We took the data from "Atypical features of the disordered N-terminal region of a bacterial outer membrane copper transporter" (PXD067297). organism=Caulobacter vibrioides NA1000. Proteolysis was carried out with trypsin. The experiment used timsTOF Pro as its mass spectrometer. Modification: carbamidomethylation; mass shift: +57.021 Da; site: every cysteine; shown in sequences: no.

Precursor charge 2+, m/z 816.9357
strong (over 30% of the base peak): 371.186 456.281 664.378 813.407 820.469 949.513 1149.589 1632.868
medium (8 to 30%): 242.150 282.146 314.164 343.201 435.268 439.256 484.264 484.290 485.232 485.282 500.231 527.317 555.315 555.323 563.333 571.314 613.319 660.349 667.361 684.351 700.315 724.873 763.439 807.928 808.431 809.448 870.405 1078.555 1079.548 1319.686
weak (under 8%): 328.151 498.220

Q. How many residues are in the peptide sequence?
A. Peptide length = 15 residues.

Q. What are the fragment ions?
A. 242.150 internal QL, 371.186 b4, 435.268 y3, 527.317 a6, 555.315 b6, 563.333 y4, 660.349 y12^2, 664.378 y5, 684.351 b7, 724.873 y13^2, 763.439 y6, 807.928 prec-H2O^2, 808.431 prec-NH3^2, 813.407 b8, 820.469 y7, 870.405 b9, 949.513 y8, 1078.555 y9, 1149.589 y10, 1319.686 y12, 1632.868 prec

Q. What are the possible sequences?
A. ALEGLAEEGVTQLFR
Estimated confidence: 99%

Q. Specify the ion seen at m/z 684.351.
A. Peak at m/z 684.351, assigned b7: the first 7 residues (ALEGLAE), charge 1+.

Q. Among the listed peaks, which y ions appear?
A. y3, y4, y5, y6, y7, y8, y9, y10, y12 and y13.

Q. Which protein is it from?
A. Peptide chain release factor 3 (prfC, A0A0H3C769), residues 420 to 434.